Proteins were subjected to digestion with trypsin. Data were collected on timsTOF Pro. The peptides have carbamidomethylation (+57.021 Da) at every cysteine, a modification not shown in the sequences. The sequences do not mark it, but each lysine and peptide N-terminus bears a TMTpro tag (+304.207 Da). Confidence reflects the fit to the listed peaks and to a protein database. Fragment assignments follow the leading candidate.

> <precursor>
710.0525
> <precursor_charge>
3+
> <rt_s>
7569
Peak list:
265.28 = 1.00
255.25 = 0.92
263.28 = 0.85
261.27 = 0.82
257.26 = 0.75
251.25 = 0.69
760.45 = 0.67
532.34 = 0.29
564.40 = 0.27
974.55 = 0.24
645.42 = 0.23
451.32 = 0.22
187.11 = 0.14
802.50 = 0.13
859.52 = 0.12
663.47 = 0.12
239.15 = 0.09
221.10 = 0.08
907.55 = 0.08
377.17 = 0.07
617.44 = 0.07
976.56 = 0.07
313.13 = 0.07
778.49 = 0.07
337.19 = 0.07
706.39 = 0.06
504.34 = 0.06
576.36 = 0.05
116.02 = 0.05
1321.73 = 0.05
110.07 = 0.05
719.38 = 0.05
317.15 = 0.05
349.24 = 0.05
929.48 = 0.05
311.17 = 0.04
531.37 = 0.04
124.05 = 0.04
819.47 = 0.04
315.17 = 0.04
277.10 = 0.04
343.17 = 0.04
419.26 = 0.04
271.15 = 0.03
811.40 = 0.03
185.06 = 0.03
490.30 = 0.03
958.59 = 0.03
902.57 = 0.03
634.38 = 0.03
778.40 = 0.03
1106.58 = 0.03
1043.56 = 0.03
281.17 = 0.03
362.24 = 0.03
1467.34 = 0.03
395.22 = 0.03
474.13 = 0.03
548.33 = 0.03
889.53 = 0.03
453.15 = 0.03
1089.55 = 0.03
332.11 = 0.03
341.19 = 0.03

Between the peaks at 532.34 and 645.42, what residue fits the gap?
Gap 113.08: leucine or isoleucine (L/I), residue mass 113.08.

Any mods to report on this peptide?
No modification to report.

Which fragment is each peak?
451.32 = y1 +K, 564.40 = y2 +I, 663.47 = y3 +V, 778.49 = y4 +D, 907.55 = y5 +E, 362.24 = b1 +G, 419.26 = b2 +G, 532.34 = b3 +L, 645.42 = b4 +L, 760.45 = b5 +D, 859.52 = b6 +V, 974.55 = b7 +D, 889.53 = y5-H2O, 976.56 = y6-H2O, 504.34 = a3, 332.11 = internal SED

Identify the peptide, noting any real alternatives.
#1 GGLLDVDCSEDVIK (prob. 0.99)